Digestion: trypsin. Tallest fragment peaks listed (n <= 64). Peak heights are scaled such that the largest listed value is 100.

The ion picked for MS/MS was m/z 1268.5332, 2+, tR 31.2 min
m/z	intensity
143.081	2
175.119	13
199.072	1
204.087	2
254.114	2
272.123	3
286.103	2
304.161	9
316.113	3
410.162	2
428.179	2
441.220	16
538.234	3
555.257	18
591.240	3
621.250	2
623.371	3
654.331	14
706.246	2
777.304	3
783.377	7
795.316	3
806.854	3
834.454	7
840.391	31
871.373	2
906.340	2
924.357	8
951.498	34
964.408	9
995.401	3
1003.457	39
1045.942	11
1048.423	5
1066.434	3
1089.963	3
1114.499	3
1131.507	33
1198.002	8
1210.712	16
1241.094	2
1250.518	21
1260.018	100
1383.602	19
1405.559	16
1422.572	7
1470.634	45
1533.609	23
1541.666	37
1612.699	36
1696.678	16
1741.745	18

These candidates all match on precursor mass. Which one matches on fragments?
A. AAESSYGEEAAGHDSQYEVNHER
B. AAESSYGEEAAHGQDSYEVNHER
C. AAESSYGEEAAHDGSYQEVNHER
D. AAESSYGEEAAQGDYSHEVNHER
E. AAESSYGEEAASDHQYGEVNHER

Answer: E

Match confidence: 99%
Fragment annotation: p-NH3++ = 1260.018, y12 = 1470.634, y8 = 1003.457, y13 = 1541.666, y14 = 1612.699, y9 = 1131.507, y7 = 840.391, b15 = 1533.609, y11 = 1383.602, y4 = 555.257, y15 = 1741.745, y3 = 441.220, b14 = 1405.559, b16 = 1696.678, y5 = 654.331, y1 = 175.119, y18++ = 1045.942, y2 = 304.161, y17++ = 964.408, b9 = 924.357, y6 = 783.377, b20++ = 1048.423, b10 = 995.401, b3 = 272.123, y4-NH3 = 538.234, y9-NH3 = 1114.499, y14++ = 806.854, b8-H2O = 777.304, b11 = 1066.434, b8 = 795.316, GEE internal = 316.113, b6-H2O = 591.240, b9-H2O = 906.340, b5-H2O = 428.179, y15++ = 871.373, b2 = 143.081, b3-H2O = 254.114